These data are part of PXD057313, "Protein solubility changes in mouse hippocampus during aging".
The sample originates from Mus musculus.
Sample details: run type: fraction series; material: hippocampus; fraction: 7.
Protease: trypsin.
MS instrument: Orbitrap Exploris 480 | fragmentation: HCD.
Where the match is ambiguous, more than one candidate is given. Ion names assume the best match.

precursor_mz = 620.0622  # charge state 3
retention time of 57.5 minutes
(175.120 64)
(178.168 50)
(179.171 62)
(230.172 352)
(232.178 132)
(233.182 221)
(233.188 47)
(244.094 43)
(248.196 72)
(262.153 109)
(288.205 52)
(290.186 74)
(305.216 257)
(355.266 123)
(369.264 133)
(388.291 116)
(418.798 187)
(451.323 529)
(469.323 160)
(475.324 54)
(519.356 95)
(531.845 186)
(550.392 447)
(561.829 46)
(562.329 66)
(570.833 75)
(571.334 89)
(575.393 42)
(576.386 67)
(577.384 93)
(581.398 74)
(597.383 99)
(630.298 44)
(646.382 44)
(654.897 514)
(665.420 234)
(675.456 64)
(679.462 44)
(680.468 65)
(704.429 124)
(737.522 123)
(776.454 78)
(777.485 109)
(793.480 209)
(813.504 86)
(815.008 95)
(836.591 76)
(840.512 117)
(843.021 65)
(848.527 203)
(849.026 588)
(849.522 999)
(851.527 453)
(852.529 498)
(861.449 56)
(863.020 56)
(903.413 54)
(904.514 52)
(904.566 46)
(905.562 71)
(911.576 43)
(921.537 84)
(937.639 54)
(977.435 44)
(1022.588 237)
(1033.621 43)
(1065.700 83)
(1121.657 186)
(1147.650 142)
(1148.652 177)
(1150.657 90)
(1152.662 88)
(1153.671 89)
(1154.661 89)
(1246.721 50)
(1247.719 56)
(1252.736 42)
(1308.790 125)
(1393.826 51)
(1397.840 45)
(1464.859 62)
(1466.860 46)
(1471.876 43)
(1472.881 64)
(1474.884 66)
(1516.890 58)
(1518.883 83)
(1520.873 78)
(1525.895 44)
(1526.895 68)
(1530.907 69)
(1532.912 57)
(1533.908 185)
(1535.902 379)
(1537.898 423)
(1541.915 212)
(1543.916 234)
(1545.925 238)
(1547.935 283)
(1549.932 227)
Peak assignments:
mz,ion
451.323,y1
654.897,b6 2+
550.392,y2
305.216,cleaved tag
1022.588,y6
665.420,y3
793.480,y4
418.798,b2 2+
1121.657,y7
469.323,b3 2+
369.264,b1 2+
1308.790,b6
704.429,b7 2+
737.522,b1
597.383,b5 2+
921.537,y5
1065.700,b4
776.454,y4-NH3
836.591,b2
937.639,b3
904.514,y5-NH3
646.382,b6-NH3 2+
Proposed peptides:
1. [TMTpro]-K[TMTpro]VTQQDVK[TMTpro] | 99%
PTMs: a TMTpro tag on the N-terminus, a TMTpro tag on K1 and a TMTpro tag on K8 | Formula: C64[13C]21H147N15[15N]6O23 | Monoisotopic mass: 1857.1505 Da | Precursor mass error: +7.7 ppm | Explained intensity: 29% | Organism: Mus musculus | Measured neutral mass: 1857.165 Da